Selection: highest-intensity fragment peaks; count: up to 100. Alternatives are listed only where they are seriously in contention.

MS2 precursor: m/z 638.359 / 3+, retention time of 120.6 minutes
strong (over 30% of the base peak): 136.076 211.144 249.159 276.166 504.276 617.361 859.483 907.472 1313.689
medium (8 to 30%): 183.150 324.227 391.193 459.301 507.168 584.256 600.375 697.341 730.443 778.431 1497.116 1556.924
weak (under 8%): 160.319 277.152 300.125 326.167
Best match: IYPLIPDLEELILDTR
ID confidence: 0.99
Modified residues: none; Formula: C89H145N19O27; Calculated monoisotopic mass: 1912.0557 Da; Taxon: Sordaria macrospora; Precursor neutral mass: 1912.055 Da
Interpreted peaks:
276.17 → y2
391.19 → y3
504.28 → y4
617.36 → y5
730.44 → y6
859.48 → y7
1313.69 → y11
277.15 → b2
600.38 → b5
249.16 → a2
183.15 → int PL-CO
211.14 → int PL
324.23 → int PLI
584.26 → int PDLEE
697.34 → int PDLEEL
136.08 → immonium Y

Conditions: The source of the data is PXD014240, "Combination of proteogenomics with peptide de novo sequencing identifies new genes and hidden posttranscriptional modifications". The sample was sourced from Sordaria macrospora. Sample conditions: strain: R19027 (wild type); genotype: wild type; genome: PRJNA391581; material: mycelium; time: 7 days; medium: BMM liquid medium; method: trypsin digestion, pH 8. Digested with trypsin.